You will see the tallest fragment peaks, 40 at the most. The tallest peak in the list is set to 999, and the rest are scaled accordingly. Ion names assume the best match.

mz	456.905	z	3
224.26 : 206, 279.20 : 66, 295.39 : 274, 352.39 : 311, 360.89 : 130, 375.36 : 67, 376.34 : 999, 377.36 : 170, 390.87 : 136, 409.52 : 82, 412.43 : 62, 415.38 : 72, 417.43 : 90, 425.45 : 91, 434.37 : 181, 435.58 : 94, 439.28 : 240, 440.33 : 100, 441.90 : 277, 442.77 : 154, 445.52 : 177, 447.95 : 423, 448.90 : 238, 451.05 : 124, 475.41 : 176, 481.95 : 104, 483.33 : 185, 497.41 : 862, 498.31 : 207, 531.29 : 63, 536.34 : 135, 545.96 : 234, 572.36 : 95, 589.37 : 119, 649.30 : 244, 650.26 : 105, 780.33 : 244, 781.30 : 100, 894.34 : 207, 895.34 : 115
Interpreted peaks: b(2) (279.20) | y(3)^2+ (295.39) | y(4)^2+ (360.89) | y(1) (376.34) | y(1) M+1 (377.36) | b(6)^2+ (390.87) | y(5)^2+ (417.43) | b(7)^2+ (447.95) | p-18^3+ (451.05) | y(2) (475.41) | y(6)^2+ (481.95) | b(8)^2+ (497.41) | b(4) (536.34) | y(7)^2+ (545.96) | y(3)-17 (572.36) | y(3) (589.37) | b(5) (649.30) | b(5) M+1 (650.26) | b(6) (780.33) | b(6) M+1 (781.30) | b(7) (894.34) | b(7) M+1 (895.34)
Suggested sequence: DYQELMNVK[TMT6plex] - 99%
Monoisotopic mass: 1367.6958 Da
Share of listed intensity explained: 65%
Bonds covered: 7 of 8
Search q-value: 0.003
Measured neutral mass: 1367.693 Da

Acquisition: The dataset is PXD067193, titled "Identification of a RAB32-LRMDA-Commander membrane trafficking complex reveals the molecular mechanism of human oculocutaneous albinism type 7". organism=Homo sapiens. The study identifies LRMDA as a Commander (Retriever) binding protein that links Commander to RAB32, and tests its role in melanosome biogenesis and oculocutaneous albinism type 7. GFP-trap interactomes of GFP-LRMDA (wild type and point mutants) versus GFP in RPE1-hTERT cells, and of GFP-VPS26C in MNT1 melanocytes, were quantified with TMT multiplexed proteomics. Sample details: material: GFP-trap pulldown from cultured cells; treatment: GFP-trap pull-down; method: TMT 10plex, high-pH fractionated, SPS-MS3, Proteome Discoverer result file. The protease used was trypsin. Which fragmentation method? CID. Fragment tolerance: 0.5 m/z.